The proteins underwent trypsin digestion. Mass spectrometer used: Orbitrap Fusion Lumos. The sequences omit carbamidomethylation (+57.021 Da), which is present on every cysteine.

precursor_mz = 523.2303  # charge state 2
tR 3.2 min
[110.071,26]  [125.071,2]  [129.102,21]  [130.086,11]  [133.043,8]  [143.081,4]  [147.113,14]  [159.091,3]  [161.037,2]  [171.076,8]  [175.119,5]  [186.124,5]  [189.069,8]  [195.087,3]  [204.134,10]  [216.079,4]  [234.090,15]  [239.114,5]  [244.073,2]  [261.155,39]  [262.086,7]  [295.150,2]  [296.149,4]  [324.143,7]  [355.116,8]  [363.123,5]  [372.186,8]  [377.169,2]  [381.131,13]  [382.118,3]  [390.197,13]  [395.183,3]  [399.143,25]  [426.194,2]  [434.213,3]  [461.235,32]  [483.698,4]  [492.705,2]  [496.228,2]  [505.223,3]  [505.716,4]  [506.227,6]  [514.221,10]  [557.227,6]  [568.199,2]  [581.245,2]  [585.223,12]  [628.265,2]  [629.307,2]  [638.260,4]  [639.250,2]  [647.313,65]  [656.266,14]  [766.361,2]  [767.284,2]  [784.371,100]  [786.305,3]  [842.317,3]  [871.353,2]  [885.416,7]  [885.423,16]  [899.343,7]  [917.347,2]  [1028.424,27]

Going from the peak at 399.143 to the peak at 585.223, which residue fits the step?
A residue mass of 186.079, that of tryptophan (W), matches the observed gap of 186.080.

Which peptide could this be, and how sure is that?
CTHWAEGGK (confident, 99%)

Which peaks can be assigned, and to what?
147.113: y1, 204.134: y2, 261.155: y3, 390.197: y4, 461.235: y5, 647.313: y6, 784.371: y7, 885.423: y8, 262.086: b2, 399.143: b3, 585.223: b4, 842.317: b7, 899.343: b8, 129.102: y1-18, 130.086: y1-17, 186.124: y2-18, 372.186: y4-18, 629.307: y6-18, 766.361: y7-18, 434.213: y8-18^2+, 244.073: b2-18, 381.131: b3-18, 767.284: b6-18, 133.043: a1, 234.090: a2, 557.227: a4, 871.353: a8, 514.221: precursor-18^2+, 239.114: TH internal, 296.149: HW-28 internal, 324.143: HW internal, 395.183: HWA internal, 496.228: THWA internal, 110.071: immonium H, 159.091: immonium W

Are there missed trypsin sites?
It has none.

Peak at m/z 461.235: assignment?
m/z 461.235 is labelled y5, which refers to the last 5 residues (AEGGK), charge 1+.